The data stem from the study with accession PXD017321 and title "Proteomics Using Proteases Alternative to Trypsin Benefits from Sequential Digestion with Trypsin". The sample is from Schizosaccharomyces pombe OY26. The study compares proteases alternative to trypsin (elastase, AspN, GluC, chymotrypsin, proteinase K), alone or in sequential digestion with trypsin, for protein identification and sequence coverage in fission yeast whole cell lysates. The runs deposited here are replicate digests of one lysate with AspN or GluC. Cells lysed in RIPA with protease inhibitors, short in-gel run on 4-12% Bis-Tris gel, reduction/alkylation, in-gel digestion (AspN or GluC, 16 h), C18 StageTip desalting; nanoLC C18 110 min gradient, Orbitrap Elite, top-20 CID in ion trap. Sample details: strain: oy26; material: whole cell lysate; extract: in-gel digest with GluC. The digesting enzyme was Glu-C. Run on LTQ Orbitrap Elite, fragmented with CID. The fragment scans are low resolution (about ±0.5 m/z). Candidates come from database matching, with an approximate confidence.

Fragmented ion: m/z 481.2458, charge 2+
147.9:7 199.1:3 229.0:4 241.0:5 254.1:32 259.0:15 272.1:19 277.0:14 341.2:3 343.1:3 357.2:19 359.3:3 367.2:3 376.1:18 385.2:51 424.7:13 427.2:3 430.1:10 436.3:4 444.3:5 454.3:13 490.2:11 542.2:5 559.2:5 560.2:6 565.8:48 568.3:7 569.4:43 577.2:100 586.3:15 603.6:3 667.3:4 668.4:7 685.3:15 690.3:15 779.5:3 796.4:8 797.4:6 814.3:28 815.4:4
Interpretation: GTIISNVEE - very high, 99%
Elemental formula: C40H68N10O17; Cleavages seen: 6 of 8; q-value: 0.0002; Protein match: Large ribosomal subunit protein uL2C (rpl803, P0CT72); Residues: 109-117; Species: Schizosaccharomyces pombe; Residues whose order the peaks leave open: G1-I3
Peak assignments:
147.9 7 y1
199.1 3 unassigned
229.0 4 unassigned
241.0 5 unassigned
254.1 32 b3-H2O
259.0 15 y2-H2O
272.1 19 b3
277.0 14 y2
341.2 3 unassigned
343.1 3 unassigned
357.2 19 a4
359.3 3 unassigned
367.2 3 b4-H2O
376.1 18 y3
385.2 51 b4
424.7 13 unassigned
427.2 3 unassigned
430.1 10 unassigned
436.3 4 unassigned
444.3 5 unassigned
454.3 13 b5-H2O
490.2 11 y4
542.2 5 unassigned
559.2 5 y5-H2O
560.2 6 y5-NH3
565.8 48 unassigned
568.3 7 b6-H2O
569.4 43 unassigned
577.2 100 y5
586.3 15 b6
603.6 3 unassigned
667.3 4 b7-H2O
668.4 7 b7-NH3
685.3 15 b7
690.3 15 y6
779.5 3 unassigned
796.4 8 b8-H2O
797.4 6 unassigned
814.3 28 b8
815.4 4 b8 iso1